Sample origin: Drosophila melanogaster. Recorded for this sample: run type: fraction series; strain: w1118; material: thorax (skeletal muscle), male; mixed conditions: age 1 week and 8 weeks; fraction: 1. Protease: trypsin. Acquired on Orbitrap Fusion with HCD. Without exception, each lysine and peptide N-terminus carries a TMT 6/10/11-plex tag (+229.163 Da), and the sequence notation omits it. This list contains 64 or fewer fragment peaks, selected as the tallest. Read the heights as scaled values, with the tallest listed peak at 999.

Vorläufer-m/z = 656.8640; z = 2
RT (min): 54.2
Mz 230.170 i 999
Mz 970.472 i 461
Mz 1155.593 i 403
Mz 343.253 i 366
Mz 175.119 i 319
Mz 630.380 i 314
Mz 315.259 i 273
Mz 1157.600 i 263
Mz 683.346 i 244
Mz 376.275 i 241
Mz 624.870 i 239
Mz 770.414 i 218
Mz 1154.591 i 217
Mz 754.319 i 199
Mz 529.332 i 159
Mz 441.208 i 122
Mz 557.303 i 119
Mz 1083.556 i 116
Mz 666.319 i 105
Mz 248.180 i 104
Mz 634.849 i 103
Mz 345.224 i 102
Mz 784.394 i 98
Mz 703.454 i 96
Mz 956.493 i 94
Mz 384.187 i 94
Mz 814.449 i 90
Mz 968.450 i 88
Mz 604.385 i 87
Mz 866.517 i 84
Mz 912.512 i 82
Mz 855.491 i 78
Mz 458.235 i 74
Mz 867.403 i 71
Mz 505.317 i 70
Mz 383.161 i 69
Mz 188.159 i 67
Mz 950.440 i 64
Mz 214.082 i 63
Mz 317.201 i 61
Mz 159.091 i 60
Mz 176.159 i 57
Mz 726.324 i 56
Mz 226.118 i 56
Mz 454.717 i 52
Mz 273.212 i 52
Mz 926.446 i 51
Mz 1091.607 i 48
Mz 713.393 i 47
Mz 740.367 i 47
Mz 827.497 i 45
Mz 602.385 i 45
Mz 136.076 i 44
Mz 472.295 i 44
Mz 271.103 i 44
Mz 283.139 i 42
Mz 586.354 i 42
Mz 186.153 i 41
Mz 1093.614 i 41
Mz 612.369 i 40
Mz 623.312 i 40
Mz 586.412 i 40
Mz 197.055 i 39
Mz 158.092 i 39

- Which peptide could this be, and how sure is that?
    IWTPQGPER (confidence 99%)

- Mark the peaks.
  158.092 = y1-NH3, 159.091 = Imm-W, 175.119 = y1, 230.170 = intact tag, 283.139 = int PQG, 315.259 = a1, 343.253 = b1, 384.187 = y3-NH3, 441.208 = y4-NH3, 458.235 = y4, 529.332 = b2, 602.385 = a3, 612.369 = b3-H2O, 630.380 = b3, 666.319 = y6-NH3, 683.346 = y6, 784.394 = y7, 827.497 = a5, 855.491 = b5, 912.512 = b6, 970.472 = y8